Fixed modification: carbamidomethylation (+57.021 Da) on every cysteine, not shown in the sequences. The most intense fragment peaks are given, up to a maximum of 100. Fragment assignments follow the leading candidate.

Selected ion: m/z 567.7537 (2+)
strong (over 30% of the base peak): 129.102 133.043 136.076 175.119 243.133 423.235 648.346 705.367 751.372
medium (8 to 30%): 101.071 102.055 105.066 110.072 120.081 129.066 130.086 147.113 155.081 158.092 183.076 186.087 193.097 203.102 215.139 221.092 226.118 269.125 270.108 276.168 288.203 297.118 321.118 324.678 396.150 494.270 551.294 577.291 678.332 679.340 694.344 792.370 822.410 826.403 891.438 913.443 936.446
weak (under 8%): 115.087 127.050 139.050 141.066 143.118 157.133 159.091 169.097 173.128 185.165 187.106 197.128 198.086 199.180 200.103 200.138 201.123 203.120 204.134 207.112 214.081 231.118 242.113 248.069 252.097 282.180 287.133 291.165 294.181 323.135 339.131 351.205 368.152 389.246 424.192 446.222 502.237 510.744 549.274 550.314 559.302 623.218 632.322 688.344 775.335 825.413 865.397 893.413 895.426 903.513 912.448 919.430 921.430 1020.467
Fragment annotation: y1 +R (175.119) | y2 +T (276.168) | y3 +F (423.235) | y4 +A (494.270) | y5 +G (551.294) | y6 +P (648.346) | y6^2 (324.678) | y7 +G (705.367) | y8 +C (865.397) | b2 +(-17.03)-QA (183.076) | b3 +S (270.108) | y1-17 (158.092) | y7-17 (688.344) | y8-18^2 (424.192) | b3-18 (252.097) | b7-18 (623.218) | a2 (155.081) | a3 (242.113) | internal PGA (226.118) | immonium Q (101.071) | immonium F (120.081) | immonium C(cam) (133.043)
Call: (-17.03)-QASCGPGAFTR
Confidence in the match: secure
Molecular formula: C47H71N15O16S
Monoisotopic mass: 1133.4924 Da
Mass error: +0.4 ppm
Intensity explained: 37%
Bond coverage: 9 of 10
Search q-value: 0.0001
Source protein: Glutathione hydrolase 5 proenzyme (Ggt5, Q9Z2A9)
Position in protein: 33-43
Species: Mus musculus
Residues whose order the peaks leave open: Q1-A2

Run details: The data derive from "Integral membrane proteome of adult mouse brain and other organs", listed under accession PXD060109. Source species: Mus musculus. Sample conditions: genotype: wild type; material: spleen; extract: integral membrane fraction (carbonate-extracted); time: adult. Digestion protease: trypsin.